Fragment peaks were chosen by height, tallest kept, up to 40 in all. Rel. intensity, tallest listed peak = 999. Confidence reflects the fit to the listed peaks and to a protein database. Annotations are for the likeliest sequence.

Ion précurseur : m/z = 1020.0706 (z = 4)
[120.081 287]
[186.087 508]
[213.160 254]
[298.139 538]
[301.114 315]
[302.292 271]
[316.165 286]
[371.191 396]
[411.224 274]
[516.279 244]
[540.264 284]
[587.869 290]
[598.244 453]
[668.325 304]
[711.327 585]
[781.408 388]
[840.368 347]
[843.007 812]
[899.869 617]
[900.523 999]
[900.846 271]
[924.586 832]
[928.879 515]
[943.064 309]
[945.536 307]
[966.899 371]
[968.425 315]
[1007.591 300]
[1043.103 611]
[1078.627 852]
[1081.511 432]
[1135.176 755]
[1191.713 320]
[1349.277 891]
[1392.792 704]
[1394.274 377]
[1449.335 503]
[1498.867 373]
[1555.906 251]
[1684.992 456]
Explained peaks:
ion	m/z
y8	924.586
y10^2	587.869
y15	1684.992
y15^2	843.007
y17^2	943.064
y18^2	1007.591
y19^2	1043.103
y20^2	1078.627
y21^2	1135.176
y22^2	1191.713
y25^2	1349.277
y25^3	899.869
y26^2	1392.792
y26^3	928.879
y27^2	1449.335
y28^2	1498.867
b2	186.087
b3	301.114
b6	598.244
b7	711.327
b8	840.368
b9	968.425
b10	1081.511
int IV	213.160
int PAE	298.139
int PAF	316.165
int LEQ	371.191
int PAEL	411.224
int PAELE	540.264
int PAELEQ	668.325
immonium F	120.081
Peptide: NADPAELEQIVLSPAFILAAESLPKIGDLHPQIVNLLK
Posterior probability: 0.99
Mods: none | Formula: C187H306N46O55 | Monoisotopic mass: 4076.2562 Da | Bond coverage: 19 of 37 | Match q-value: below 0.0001 | Neutral mass: 4076.253 Da

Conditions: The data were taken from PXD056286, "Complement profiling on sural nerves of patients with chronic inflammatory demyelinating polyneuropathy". Species of origin: Homo sapiens. Conditions of this sample: material: sural nerve. The proteins had been digested by trypsin. MS instrument: Q Exactive HF | fragmentation: HCD.